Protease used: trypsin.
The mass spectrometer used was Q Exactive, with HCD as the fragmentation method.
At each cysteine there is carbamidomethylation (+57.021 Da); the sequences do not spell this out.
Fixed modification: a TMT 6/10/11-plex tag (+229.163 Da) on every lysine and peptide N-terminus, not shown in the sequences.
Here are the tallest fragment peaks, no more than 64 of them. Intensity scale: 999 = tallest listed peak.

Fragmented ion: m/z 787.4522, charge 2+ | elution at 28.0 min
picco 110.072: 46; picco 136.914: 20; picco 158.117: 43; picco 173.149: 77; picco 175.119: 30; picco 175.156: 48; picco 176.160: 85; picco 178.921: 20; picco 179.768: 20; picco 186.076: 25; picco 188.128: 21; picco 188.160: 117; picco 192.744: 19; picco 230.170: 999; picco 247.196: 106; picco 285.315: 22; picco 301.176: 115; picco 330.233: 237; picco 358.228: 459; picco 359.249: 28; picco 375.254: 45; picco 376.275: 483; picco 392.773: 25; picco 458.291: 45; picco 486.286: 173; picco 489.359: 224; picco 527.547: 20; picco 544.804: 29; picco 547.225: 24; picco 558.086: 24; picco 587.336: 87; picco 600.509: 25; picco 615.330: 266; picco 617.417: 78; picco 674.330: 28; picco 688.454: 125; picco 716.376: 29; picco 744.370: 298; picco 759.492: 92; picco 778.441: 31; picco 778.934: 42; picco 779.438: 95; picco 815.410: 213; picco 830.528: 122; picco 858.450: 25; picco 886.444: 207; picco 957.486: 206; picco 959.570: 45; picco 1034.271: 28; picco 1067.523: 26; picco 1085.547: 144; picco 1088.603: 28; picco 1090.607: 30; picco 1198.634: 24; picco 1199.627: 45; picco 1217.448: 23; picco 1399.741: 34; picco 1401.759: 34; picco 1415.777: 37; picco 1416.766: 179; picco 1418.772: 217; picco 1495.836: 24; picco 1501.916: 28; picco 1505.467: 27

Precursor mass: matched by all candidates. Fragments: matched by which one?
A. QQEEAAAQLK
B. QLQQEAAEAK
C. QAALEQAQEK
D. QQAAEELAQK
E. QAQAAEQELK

It is A, QQEEAAAQLK. How many b and y ions match? 16 for A, 3 for B, 3 for C, 8 for D and 5 for E.

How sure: 99%
Fragment ions: 230.170: cleaved tag | 330.233: a1 | 358.228: b1 | 359.249: y1-NH3 | 376.275: y1 | 458.291: a2 | 486.286: b2 | 489.359: y2 | 587.336: a3 | 615.330: b3 | 617.417: y3 | 688.454: y4 | 716.376: a4 | 744.370: b4 | 759.492: y5 | 778.441: precursor-H2O 2+ | 778.934: precursor-NH3 2+ | 815.410: b5 | 830.528: y6 | 858.450: a6 | 886.444: b6 | 957.486: b7 | 959.570: y7 | 1067.523: b8-H2O | 1085.547: b8 | 1198.634: b9